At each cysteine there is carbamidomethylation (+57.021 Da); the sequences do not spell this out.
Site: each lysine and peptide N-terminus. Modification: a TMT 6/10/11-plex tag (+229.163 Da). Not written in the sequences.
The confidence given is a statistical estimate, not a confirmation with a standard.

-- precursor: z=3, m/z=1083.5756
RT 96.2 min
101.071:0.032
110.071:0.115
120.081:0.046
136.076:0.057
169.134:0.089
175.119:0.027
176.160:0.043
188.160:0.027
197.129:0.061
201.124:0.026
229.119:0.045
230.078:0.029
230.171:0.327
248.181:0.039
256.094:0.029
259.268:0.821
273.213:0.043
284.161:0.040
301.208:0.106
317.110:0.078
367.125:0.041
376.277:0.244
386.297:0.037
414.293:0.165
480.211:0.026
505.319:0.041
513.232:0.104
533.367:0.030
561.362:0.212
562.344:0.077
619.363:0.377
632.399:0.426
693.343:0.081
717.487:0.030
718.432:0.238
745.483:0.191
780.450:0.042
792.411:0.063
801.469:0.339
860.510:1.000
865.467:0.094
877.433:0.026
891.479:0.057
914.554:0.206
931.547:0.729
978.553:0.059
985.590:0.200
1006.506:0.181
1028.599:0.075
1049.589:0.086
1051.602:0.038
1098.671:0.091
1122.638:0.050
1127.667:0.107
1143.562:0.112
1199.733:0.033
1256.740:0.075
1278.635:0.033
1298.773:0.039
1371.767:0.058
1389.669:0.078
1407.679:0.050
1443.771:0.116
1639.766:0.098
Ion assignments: 120.081 -> F immonium, 169.134 -> internal PV-CO, 197.129 -> internal PV, 201.124 -> internal LD-CO, 229.119 -> internal LD, 230.078 -> internal GGD, 230.171 -> intact tag, 273.213 -> a1, 284.161 -> internal PVS, 301.208 -> b1, 317.110 -> internal SGGD, 376.277 -> y1, 386.297 -> a2, 414.293 -> b2, 505.319 -> y2, 513.232 -> internal PVSGGD, 533.367 -> a3, 561.362 -> b3, 562.344 -> y3, 619.363 -> y4, 632.399 -> b4, 717.487 -> a5, 718.432 -> y5, 745.483 -> b5, 801.469 -> y6-CH4SO, 860.510 -> b6, 865.467 -> y6, 914.554 -> y7-CH4SO, 931.547 -> b7, 978.553 -> y7, 985.590 -> y8-CH4SO, 1028.599 -> b8, 1049.589 -> y8, 1098.671 -> y9-CH4SO, 1127.667 -> b9, 1256.740 -> y11-CH4SO, 1371.767 -> y12-CH4SO, 1443.771 -> b13
Peptide matches:
  ALFALDAPVSGGDIGAQ[Deamidated]N[Deamidated]GTLAIM[Oxidation]VGGEK - 50%
  ALFALDAPVSGGDIGAQN[Deamidated]GTLAIM[Oxidation]VGGEK via the M+1 peak - 40%
Source protein: Uncharacterized oxidoreductase YkwC (ykwC, O34948) | Location: 114-142 | Observed mass: 3247.705 Da

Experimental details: Species: Bacillus subtilis PY79. Sample conditions: strain: PY79; material: mature spores; extract: high pH reversed-phase peptide fraction; fraction: 4. Peptides were produced with trypsin as the protease. Acquisition was done on Orbitrap Fusion.